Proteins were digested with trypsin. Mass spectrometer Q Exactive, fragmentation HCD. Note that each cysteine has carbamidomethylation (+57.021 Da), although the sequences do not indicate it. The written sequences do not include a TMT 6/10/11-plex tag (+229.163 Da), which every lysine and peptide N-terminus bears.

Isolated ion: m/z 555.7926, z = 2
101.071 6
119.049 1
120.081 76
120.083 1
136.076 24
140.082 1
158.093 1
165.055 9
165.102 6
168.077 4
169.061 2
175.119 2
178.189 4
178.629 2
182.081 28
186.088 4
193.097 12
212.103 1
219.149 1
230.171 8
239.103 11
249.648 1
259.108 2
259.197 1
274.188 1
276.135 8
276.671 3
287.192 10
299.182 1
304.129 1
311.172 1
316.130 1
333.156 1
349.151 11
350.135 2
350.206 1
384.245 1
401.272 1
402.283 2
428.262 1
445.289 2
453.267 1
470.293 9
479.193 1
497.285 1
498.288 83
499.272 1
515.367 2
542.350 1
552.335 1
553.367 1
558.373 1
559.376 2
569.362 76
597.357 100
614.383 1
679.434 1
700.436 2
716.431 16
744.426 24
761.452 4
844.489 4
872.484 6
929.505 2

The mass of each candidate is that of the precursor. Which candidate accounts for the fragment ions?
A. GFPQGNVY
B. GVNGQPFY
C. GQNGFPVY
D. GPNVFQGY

D: GPNVFQGY. b and y ion matches: 3 for A, 3 for B, 3 for C and 9 for D.

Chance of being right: 99%
What each peak is: immonium Q (101.071); immonium F (120.081); immonium Y (136.076); int(QG-CO) (158.093); y1 (182.081); int(QG) (186.088); int(PN) (212.103); cleaved tag (230.171); y2 (239.103); a1 (259.197); int(FQ) (276.135); b1 (287.192); int(PNV) (311.172); int(FQG) (333.156); y3-H2O (349.151); y3-NH3 (350.135); b2 (384.245); a3 (470.293); b3 (498.288); a4 (569.362); b4 (597.357); a5 (716.431); b5 (744.426); a6 (844.489); b6 (872.484); b7 (929.505)